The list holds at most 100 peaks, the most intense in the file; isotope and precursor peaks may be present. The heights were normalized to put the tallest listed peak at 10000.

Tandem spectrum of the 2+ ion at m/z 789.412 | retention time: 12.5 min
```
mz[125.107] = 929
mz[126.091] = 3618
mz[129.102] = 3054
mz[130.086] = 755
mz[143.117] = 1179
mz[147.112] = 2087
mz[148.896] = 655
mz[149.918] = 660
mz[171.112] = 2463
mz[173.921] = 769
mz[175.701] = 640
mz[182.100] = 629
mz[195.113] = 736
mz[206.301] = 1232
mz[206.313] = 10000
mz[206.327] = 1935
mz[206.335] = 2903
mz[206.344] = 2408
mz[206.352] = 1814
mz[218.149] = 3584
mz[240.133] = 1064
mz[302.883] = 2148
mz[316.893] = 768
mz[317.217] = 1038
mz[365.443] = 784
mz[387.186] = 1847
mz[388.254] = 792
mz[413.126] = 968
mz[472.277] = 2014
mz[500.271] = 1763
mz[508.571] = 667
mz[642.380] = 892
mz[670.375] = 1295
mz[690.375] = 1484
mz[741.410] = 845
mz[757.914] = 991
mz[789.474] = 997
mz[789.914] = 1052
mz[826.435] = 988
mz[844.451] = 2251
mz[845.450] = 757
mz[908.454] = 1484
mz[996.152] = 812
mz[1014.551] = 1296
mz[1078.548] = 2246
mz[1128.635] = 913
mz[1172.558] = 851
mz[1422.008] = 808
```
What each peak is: 147.112 y1 +K; 218.149 y2 +A; 317.217 y3 +V; 388.254 y4 +A; 690.375 y8; 908.454 y10 +AM[+15.9949]; 1078.548 y12 +GI; 171.112 b1 +[+42.0106]-K; 387.186 b3 +SE; 500.271 b4 +I; 670.375 b6 +GI; 741.410 b7 +A; 129.102 y1-H2O; 130.086 y1-NH3; 472.277 y5-NH3; 844.451 y10-CH4SO; 1014.551 y12-CH4SO; 240.133 b2-H2O; 1172.558 b12-H2O; 143.117 a1; 642.380 a6; 845.450 y10-CH4SO 13C
Candidate peptides: {"[+42.0106]-KSEIGIAM[+15.9949]GSGTAVAK": "highly likely"}
Mods: acetylation on the N-terminus and oxidation on M8; Calculated mass: 1576.8131 Da; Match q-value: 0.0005; Organism: Mus musculus

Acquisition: In terms of species, the sample is from Mus musculus. Digested with trypsin. Tandem mass spectra were obtained on Q Exactive by means of HCD fragmentation.